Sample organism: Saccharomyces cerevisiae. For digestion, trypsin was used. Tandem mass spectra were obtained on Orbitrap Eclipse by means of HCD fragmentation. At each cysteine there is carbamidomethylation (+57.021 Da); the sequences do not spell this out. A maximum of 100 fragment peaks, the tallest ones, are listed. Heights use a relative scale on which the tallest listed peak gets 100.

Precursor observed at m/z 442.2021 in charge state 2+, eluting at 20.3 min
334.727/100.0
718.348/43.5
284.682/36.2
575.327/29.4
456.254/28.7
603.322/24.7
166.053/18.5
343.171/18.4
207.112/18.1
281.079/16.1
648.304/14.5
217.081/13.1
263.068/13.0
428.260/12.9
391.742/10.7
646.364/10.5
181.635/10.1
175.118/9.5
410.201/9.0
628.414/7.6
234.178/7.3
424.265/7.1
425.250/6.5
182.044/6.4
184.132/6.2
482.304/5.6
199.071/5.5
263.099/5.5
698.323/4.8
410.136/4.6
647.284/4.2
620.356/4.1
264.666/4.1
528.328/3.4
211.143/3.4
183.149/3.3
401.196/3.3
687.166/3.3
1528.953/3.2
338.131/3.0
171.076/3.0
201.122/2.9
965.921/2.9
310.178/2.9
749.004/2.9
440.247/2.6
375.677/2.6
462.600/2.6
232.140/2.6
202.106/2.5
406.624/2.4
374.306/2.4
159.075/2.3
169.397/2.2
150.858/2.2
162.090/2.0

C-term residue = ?
It is methionine (M).

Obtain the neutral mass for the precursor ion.
882.390 Da, found by subtracting 1.00728 from the m/z and multiplying the difference by 2.

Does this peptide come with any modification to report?
Yes (oxidation on M7).

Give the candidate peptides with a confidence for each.
RGEIFDM[Oxidation] (prob. 0.98)

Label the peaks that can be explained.
166.05: y_1
281.08: y_2
343.17: b_3
456.25: b_4
603.32: b_5
718.35: b_6
217.08: y_2-CH4SO
263.07: y_2-H2O
410.14: y_3-H2O
428.26: a_4
575.33: a_5
410.20: precursor-CH4SO²⁺

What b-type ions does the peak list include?
b3, b4, b5 and b6.

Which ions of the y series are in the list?
y1 and y2.